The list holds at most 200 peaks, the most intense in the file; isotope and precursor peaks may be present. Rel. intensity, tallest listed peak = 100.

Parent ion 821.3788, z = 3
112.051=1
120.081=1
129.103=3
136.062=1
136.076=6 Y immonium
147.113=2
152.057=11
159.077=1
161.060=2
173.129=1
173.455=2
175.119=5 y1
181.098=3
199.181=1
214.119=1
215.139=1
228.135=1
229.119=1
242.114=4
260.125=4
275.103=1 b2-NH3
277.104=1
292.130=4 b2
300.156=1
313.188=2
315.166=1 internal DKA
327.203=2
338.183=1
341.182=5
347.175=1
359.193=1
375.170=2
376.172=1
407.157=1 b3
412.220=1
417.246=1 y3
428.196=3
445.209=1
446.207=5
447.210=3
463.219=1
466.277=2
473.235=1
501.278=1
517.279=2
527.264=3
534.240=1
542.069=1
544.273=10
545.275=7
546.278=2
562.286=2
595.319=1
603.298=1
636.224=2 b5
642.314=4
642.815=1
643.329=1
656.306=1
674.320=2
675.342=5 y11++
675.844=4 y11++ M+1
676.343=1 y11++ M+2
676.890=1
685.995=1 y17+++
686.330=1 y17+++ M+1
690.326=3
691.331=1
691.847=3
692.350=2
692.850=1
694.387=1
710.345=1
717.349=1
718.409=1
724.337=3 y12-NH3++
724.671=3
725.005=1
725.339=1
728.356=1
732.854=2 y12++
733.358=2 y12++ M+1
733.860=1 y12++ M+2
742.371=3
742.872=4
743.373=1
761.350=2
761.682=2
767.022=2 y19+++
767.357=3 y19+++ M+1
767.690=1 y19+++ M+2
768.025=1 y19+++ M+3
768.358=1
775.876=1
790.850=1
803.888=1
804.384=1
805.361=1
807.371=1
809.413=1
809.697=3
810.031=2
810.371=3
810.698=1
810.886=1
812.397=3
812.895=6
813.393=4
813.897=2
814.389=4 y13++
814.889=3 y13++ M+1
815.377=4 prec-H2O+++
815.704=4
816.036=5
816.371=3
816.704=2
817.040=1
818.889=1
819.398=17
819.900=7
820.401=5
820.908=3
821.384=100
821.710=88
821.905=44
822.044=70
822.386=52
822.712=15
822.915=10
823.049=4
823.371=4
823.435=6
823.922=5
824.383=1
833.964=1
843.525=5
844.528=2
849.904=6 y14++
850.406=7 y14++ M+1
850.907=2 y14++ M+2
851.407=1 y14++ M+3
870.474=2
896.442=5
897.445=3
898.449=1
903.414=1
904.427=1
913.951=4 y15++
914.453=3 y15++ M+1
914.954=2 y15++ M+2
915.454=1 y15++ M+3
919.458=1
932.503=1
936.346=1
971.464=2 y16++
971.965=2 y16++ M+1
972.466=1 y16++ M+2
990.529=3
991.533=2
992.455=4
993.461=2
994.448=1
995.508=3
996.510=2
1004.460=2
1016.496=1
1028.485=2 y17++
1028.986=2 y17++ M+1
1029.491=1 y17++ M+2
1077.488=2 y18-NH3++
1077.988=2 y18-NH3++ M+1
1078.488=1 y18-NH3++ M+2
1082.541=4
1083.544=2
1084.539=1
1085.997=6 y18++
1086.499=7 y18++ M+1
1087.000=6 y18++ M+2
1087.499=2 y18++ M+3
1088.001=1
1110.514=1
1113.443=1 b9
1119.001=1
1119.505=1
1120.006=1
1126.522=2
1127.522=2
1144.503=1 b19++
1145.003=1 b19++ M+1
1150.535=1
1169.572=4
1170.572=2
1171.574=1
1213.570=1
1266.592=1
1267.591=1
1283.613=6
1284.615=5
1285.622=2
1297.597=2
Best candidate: YQDNDKAYDTNAYTRPEIER
Estimated confidence: 0.99
Could also be: -
Elemental formula: C105H156N30O39 | Error: -0.0 ppm | Backbone bonds with an ion: 11 of 19 | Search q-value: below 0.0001 | Measured neutral mass: 2461.115 Da | Stretches of unproven order: T10-E17, I18-E19

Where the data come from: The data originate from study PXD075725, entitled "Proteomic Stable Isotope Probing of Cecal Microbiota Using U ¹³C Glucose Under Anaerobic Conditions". Recorded for this sample: organism: mouse cecal microbiota; treatment: 100% U-13C glucose labelling; medium: deoxygenated M9 medium with 0.3 g/L sodium thioglycolate; setting: anaerobic incubation. The digesting enzyme was trypsin. Measured on Orbitrap Fusion Lumos (HCD).